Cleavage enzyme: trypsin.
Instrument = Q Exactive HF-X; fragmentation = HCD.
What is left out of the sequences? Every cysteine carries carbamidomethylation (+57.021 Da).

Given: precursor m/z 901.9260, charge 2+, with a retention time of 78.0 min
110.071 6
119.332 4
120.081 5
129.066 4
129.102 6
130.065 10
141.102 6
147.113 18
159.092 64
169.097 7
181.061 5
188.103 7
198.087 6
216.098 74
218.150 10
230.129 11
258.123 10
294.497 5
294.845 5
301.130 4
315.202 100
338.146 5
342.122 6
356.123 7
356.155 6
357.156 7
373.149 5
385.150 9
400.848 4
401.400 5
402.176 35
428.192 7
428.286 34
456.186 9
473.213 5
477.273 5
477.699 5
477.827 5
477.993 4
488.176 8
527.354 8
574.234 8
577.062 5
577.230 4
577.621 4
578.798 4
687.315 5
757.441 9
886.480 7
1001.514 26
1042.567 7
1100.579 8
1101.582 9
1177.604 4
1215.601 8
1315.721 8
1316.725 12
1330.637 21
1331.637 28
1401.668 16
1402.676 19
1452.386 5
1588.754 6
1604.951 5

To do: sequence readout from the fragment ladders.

For precursor m/z 901.9260 and charge 2+: neutral mass 1801.837 Da.

Stepping through the y ions from the C-terminus, beginning from water plus a proton (19.018):
y1 147.113: +128.095 = K
y2 218.150: +71.037 = A
y3 315.202: +97.052 = P
y4 428.286: +113.084 = L/I
y5 527.354: +99.068 = V
y7 757.441: +230.087 = a gap that may be E + T (this step gives no order)
y8 886.480: +129.039 = E
y9 1001.514: +115.034 = D
y10 1100.579: +99.065 = V
y11 1215.601: +115.022 = D
y12 1330.637: +115.036 = D
y13 1401.668: +71.031 = A
MH+ exceeds the last y ion by 401.18, corresponding to residues not identified by this step

b ladder, starting at 1.007 for a proton, read from the N-terminus:
b2 216.098: +215.091 = a gap that may be N + T, or Q + S (this step gives no order)
b3 402.176: +186.078 = W
b4 473.213: +71.037 = A

Partial sequence: [gap 215.091]WADDVDE[gap 230.087]VLPAK. L is written for L/I.

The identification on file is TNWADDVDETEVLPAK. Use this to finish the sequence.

215.091: TN, 215.091 by calculation
230.087: TE, 230.090 by calculation
Total: 1801.837 Da calculated, 1801.837 Da from the precursor.

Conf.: 0.99
Assigned peaks:
129.102 y1-H2O+
141.102 internal PA-CO
147.113 y1+
159.092 immonium W
169.097 internal PA
188.103 a2+
198.087 b2-H2O+
216.098 b2+
218.150 y2+
230.129 internal WA-CO
258.123 internal WA
301.130 internal NW
315.202 y3+
373.149 internal WAD
385.150 b3-NH3+
402.176 b3+
428.286 y4+
456.186 b4-NH3+
473.213 b4+
488.176 internal WADD
527.354 y5+
757.441 y7+
886.480 y8+
1001.514 y9+
1100.579 y10+
1101.582 y10+ isotope
1215.601 y11+
1330.637 y12+
1331.637 y12+ isotope
1401.668 y13+
1402.676 y13+ isotope